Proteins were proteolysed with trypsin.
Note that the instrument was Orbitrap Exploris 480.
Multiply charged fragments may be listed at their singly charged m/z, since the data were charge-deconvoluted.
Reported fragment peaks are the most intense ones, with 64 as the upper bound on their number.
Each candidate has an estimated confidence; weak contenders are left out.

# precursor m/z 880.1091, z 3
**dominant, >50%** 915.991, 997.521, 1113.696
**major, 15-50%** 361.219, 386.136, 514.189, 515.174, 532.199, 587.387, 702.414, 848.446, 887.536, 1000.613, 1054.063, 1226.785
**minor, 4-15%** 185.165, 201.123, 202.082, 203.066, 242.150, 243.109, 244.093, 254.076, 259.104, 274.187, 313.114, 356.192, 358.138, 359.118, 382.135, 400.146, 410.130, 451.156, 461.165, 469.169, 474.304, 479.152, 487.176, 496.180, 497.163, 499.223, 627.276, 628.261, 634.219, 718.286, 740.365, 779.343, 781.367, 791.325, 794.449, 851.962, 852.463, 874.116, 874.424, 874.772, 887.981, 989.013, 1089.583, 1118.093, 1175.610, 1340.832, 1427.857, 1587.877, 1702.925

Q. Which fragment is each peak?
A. 201.123 = int LS, 202.082 = int SN, 203.066 = b2+, 242.150 = int GAI, 243.109 = int NGA, 244.093 = int GAD, 259.104 = int SNG, 274.187 = y2+, 356.192 = int NGAI, 361.219 = y3+, 461.165 = b5+, 474.304 = y4+, 514.189 = b6-H2O+, 515.174 = b6-NH3+, 532.199 = b6+, 587.387 = y5+, 627.276 = b7-H2O+, 628.261 = b7-NH3+, 702.414 = y6+, 791.325 = b8-NH3+, 794.449 = y13++, 851.962 = y14++, 852.463 = y14++ isotope, 887.536 = y7+, 915.991 = y16++, 989.013 = y17-NH3++, 997.521 = y17++, 1000.613 = y8+, 1054.063 = y18++, 1089.583 = y19++, 1113.696 = y9+, 1118.093 = y20++, 1226.785 = y10+, 1340.832 = y11+, 1427.857 = y12+, 1587.877 = y13+, 1702.925 = y14+

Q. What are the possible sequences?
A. {"DSSNGAIYGADC(+57.02)SNILLK(+57.02)DILSVR": "probable, 90%"}